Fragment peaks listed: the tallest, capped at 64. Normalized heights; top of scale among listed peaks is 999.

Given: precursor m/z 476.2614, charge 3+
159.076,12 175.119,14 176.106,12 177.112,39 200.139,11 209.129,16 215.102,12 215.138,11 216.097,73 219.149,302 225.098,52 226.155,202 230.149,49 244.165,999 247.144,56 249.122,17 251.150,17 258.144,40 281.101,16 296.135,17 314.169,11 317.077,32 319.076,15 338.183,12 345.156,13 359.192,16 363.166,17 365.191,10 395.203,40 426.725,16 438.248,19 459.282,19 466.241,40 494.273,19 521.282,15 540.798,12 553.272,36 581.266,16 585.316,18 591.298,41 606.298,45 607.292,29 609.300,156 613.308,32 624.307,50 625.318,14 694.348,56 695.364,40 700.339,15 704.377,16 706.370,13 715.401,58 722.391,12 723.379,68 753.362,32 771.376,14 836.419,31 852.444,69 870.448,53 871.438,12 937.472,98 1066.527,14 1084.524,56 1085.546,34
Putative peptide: VFTNIHSAVVDPK [confident, 99%]
Bond coverage: 6 of 12; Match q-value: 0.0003; Precursor neutral mass: 1425.762 Da; Order not fixed by the main ion series: V1-F2, T3-I5, S7-A8, P12-K13
Matched peaks: y2 (244.165), a2 (219.149), y2-H2O (226.155), internal TN (216.097), y8 (852.444), y7 (715.401), b2 (247.144), b8 (870.448), internal HS (225.098), internal HSAV (395.203), b6-NH3 (695.364), internal TNIH (466.241), internal SAV (258.144), internal HSA (296.135), internal IH (251.150), internal FT (249.122), internal FTN (363.166), y8^2+ (426.725), y3 (359.192), internal FTN-H2O (345.156), internal SA (159.076), internal IHS (338.183), internal VD (215.102), internal VVD (314.169), internal NIH (365.191)

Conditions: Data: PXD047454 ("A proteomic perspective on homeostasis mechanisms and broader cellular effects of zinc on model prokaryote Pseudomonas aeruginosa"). Sample from Pseudomonas aeruginosa PAO1. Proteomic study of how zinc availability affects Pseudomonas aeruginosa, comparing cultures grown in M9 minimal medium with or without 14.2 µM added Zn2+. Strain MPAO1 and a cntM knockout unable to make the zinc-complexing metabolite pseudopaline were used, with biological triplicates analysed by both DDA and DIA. Cell pellets lysed in HEPES/SDS, benzonase, DTT/iodoacetamide, magnetic bead (SP3-like) clean-up, trypsin digestion; C18 nanoLC 240-min gradient on Q Exactive, DDA top10 and DIA 24 m/z windows. Conditions of this sample: material: cells; medium: M9 minimal medium; time: 16 h (mid-log phase). Protease: trypsin. Data acquired on Q Exactive.